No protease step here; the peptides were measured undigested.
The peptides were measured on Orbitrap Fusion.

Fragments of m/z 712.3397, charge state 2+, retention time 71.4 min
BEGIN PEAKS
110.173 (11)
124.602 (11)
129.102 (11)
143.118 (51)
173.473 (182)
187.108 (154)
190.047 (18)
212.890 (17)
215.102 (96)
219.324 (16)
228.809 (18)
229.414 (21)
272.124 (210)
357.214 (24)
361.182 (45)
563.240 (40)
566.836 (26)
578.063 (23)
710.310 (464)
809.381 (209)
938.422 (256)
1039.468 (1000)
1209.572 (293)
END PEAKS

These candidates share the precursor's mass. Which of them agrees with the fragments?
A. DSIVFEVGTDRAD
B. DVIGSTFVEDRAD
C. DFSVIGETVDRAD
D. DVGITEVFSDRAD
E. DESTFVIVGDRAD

D: DVGITEVFSDRAD.

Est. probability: 0.99
Ion assignments:
187.108,a2
215.102,b2
272.124,b3
361.182,y3
563.240,y5
710.310,y6
809.381,y7
938.422,y8
1039.468,y9
1209.572,y11